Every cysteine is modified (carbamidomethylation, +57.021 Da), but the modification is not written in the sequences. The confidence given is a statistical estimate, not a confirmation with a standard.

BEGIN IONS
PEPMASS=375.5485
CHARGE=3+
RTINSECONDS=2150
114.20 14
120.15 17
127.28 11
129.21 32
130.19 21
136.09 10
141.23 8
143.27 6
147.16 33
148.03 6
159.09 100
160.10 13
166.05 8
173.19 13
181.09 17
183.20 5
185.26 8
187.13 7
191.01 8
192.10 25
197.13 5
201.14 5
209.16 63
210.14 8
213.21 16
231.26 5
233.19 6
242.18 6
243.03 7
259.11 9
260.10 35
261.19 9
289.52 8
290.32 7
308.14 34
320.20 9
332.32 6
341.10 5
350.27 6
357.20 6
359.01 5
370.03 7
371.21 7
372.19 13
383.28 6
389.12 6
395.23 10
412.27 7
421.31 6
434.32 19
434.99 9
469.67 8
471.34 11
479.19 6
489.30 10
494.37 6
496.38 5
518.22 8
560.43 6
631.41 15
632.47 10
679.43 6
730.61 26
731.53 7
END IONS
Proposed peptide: SVAHVIEEIK
Confidence: 99%
Not ruled out: none in contention
Calculated mass: 1123.6237 Da
Mass error: -0.0 ppm
Explained intensity: 36%
Bond coverage: 7 of 9
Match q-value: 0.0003
From protein: Hopanoid biosynthesis associated radical SAM protein HpnJ (hpnJ, A0A1S1P5S0)
Position in protein: 228-237
Ions assigned: 147.16 = y1 | 260.10 = y2 | 518.22 = y4 | 631.41 = y5 | 730.61 = y6 | 434.32 = y7^2+ | 187.13 = b2 | 395.23 = b4 | 494.37 = b5 | 129.21 = y1-18 | 242.18 = y2-18 | 159.09 = a2 | 731.53 = y6 iso1

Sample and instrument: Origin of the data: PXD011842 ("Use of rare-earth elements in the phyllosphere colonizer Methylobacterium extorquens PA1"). The sample derives from Methylorubrum extorquens PA1. Sample details: strain: PA1; material: bacterial cells. Digestion: trypsin. Fragmentation was carried out by HCD, with Orbitrap Fusion as the instrument. Low-resolution MS/MS; allow 0.5 m/z on fragment masses.